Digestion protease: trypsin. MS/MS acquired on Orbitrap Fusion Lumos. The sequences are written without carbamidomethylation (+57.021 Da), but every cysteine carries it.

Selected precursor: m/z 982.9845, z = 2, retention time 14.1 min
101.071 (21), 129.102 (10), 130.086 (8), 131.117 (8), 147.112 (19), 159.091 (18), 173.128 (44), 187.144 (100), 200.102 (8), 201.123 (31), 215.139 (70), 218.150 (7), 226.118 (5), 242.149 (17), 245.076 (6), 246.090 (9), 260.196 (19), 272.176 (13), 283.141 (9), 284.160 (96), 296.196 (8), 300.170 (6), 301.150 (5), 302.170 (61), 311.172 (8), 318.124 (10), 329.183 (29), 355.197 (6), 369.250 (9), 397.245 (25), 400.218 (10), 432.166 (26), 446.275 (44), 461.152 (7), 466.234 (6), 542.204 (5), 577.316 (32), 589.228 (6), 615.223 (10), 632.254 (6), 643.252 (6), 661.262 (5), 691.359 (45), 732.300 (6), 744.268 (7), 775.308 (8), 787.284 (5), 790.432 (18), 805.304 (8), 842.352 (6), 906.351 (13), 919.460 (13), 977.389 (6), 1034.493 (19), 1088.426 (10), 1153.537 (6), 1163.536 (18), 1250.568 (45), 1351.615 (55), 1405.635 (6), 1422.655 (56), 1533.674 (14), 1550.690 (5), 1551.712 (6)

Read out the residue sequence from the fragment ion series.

The 2+ precursor at m/z 982.9845 corresponds to a neutral mass of 1963.954 Da.

y series, reading in from the C-terminus, initial value water plus a proton (19.018):
y1 147.112: +128.094 = K
y2 260.196: +113.084 = L/I
y3 446.275: +186.079 = W
y4 577.316: +131.041 = M
y5 691.359: +114.043 = N
y6 790.432: +99.073 = V
y7 919.460: +129.028 = E
y8 1034.493: +115.033 = D
y9 1163.536: +129.043 = E
y10 1250.568: +87.032 = S
y11 1351.615: +101.047 = T
y12 1422.655: +71.040 = A
Going from the last y ion to the whole peptide (MH+): 542.31 = residues not identified by this step

Here is the b series, read from the N-terminus and starting from a proton (1.007):
b2 215.139: +214.132 = tentatively L/I + T, order unknown
b3 302.170: +87.031 = S

Across the two ladders, b 302.170 to the complement of y 1422.655: 241.14 = tentatively L/I + Q, order unknown

Together the steps give {214.132}S{241.14}ATSEDEVNMWLK, with each open stretch written as its mass. Leu and Ile weigh the same, so both are written L.

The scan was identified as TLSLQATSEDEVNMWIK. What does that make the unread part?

The gap of 214.132 is TL, calculated 214.132.
The gap of 241.14 is LQ, calculated 241.143.
The peptide's calculated mass is 1963.956 Da.

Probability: 99%
Annotation:
imm Q	101.071
y1-H2O	129.102
y1-NH3	130.086
y1	147.112
imm W	159.091
internal LS-CO	173.128
a2	187.144
internal QA	200.102
internal LS	201.123
b2	215.139
internal LQ	242.149
internal ED	245.076
internal NM	246.090
y2	260.196
internal WI-CO	272.176
internal QAT-H2O	283.141
b3-H2O	284.160
internal WI	300.170
internal QAT	301.150
b3	302.170
internal SLQ-H2O	311.172
internal MW	318.124
internal SLQ	329.183
b4-H2O	397.245
internal SLQA	400.218
internal NMW	432.166
y3	446.275
internal SEDE	461.152
y4	577.316
y5	691.359
y6	790.432
y7	919.460
y8	1034.493
y9	1163.536
y10	1250.568
y11	1351.615
y12-NH3	1405.635
y12	1422.655
y13-NH3	1533.674